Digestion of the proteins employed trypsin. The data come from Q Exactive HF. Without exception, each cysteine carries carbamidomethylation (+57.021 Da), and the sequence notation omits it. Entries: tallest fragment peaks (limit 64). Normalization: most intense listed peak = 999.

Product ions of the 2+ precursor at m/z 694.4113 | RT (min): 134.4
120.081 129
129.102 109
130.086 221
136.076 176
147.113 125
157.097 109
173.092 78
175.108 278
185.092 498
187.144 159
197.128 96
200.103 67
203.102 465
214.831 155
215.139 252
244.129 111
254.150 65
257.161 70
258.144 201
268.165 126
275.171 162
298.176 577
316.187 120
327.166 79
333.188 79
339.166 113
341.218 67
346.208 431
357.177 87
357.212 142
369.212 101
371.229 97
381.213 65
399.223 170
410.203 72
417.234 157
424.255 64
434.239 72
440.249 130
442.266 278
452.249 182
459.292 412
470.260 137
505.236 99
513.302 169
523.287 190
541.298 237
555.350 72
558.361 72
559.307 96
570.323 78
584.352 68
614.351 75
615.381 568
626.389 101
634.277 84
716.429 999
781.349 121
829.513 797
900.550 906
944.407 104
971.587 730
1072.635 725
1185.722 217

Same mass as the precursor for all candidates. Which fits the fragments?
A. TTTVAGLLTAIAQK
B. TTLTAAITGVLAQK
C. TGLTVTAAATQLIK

Answer: B
b and y ions matched in the spectrum: 6 for A, 16 for B and 2 for C.

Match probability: 99%
Explained peaks: y7 (716.43); y9 (900.55); y8 (829.51); y10 (971.59); y11 (1072.64); b3-H2O (298.18); y6 (615.38); b2-H2O (185.09); b2 (203.10); y3 (346.21); y4 (459.29); y4-NH3 (442.27); a2 (175.11); int. TL (215.14); b6-H2O (541.30); y1-NH3 (130.09); y12 (1185.72); y2-NH3 (258.14); b4-H2O (399.22); y2 (275.17); int. TL-CO (187.14); b4 (417.23); int. LTAA (357.21); b5-H2O (470.26); y1 (147.11); b3 (316.19); int. TAA (244.13); y1-H2O (129.10); int. GV (157.10); int. ITGV (371.23); int. TL-H2O (197.13); b6 (559.31); int. TA (173.09); y5 (558.36); y2-H2O (257.16); y12-H2O++ (584.35); int. GVLA (341.22); int. AQ (200.10)